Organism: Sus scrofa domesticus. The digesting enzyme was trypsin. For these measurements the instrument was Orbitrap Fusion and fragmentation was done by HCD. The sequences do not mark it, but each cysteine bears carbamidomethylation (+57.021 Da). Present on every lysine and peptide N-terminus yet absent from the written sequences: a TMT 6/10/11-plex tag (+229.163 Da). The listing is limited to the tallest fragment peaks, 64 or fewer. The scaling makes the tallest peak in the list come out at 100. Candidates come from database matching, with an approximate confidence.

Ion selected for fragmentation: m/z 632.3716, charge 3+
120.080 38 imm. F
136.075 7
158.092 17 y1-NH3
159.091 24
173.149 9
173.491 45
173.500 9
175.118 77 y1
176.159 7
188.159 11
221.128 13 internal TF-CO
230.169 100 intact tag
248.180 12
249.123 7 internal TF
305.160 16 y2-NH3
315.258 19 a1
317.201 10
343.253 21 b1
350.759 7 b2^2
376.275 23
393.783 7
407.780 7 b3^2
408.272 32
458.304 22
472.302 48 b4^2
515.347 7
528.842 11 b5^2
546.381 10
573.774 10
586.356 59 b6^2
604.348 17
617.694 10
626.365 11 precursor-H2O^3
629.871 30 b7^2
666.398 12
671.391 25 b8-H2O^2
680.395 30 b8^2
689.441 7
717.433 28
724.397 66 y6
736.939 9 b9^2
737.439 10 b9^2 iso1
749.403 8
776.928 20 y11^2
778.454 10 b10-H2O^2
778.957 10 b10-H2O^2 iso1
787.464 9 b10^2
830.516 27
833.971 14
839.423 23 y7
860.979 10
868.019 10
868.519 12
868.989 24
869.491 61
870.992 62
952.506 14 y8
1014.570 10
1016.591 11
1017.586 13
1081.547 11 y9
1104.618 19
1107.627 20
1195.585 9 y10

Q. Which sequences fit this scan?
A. IKNEIDSTLTFR, 99%

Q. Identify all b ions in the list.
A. b1, b2, b3, b4, b5, b6, b7, b8, b9 and b10.

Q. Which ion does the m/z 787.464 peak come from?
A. m/z 787.464: b10^2, the first 10 residues (IKNEIDSTLT), charge 2+.